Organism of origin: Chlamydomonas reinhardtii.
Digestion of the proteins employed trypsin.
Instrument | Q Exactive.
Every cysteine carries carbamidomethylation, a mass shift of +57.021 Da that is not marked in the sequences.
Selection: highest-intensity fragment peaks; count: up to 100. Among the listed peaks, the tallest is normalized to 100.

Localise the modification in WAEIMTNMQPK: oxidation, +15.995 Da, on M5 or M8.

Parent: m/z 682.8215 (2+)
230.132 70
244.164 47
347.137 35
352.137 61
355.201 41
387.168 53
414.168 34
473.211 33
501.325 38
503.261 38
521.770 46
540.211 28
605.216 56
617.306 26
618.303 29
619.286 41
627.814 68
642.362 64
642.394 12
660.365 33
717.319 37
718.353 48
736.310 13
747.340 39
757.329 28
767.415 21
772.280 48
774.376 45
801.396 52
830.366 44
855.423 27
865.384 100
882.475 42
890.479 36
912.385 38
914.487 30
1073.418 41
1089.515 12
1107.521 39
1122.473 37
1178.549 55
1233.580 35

Take y4 at 503.261, y5 at 617.306 and y6 at 718.353: this evidence fits M5 and not M8. M5 is the modified position, so the peptide reads WAEIM(ox)TNMQPK.

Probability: 0.99
Identified fragments: 244.164 y2 | 503.261 y4 | 617.306 y5 | 718.353 y6 | 865.384 y7 | 1107.521 y9 | 1178.549 y10 | 387.168 b3 | 355.201 y3-17 | 1089.515 y9-18 | 230.132 a2 | 347.137 internal TNM